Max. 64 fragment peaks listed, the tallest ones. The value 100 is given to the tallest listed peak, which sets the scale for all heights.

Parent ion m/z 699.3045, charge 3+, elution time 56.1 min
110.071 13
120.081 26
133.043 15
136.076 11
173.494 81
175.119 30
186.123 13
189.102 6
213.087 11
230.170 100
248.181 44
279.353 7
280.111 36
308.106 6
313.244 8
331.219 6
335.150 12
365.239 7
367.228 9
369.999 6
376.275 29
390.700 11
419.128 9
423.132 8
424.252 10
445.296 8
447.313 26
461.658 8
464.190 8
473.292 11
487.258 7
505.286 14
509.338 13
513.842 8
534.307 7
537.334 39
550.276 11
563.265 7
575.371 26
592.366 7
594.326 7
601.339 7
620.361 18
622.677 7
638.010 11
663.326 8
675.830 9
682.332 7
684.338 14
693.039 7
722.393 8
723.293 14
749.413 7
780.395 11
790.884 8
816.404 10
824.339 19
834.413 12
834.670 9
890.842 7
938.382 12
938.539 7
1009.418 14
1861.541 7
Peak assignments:
175.119,y1 +R
335.150,y2 +C[Carbamidomethyl]
464.190,y3 +E
563.265,y4 +V
723.293,y5 +C[Carbamidomethyl]
824.339,y6 +T
938.382,y7 +N
1009.418,y8 +A
308.106,b2 +C[Carbamidomethyl]F
423.132,b3 +D
780.395,b4 +K[TMT6plex]
390.700,b4++
133.043,a1
280.111,a2
620.361,FDK[TMT6plex] internal
120.081,imm. F
230.170,whole tag
Peptide matches:
1) C[Carbamidomethyl]FDK[TMT6plex]FC[Carbamidomethyl]ANTC[Carbamidomethyl]VEC[Carbamidomethyl]R [99%]
Monoisotopic mass: 2094.8947 Da | Mass error: -1.4 ppm | Matched intensity: 36% | Bond coverage: 11 of 13 | Precursor neutral mass: 2094.892 Da | Residues whose order the peaks leave open: C1-F2, F5-C6

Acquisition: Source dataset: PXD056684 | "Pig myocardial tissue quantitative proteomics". Sample from Sus scrofa domesticus. The study asks how low cumulative doses of doxorubicin affect the myocardium of pigs with pre-existing left ventricular pressure overload from aortic banding. Sixteen pigs were split into control, doxorubicin, banding and banding plus doxorubicin groups, and the heart tissue was analysed by TMT10plex quantitative proteomics, with groups mixed within each multiplex run. Myocardial proteins were digested with trypsin on 30K filters and labelled with TMT10plex. Peptides were separated on a 50 cm C18 nano-column with a 300 min gradient and analysed on an Orbitrap Fusion by DDA with HCD fragmentation. Experimental condition: strain: Large White; material: myocardial tissue. Digestion protease: trypsin. Tandem mass spectra were obtained on Orbitrap Fusion by means of HCD fragmentation.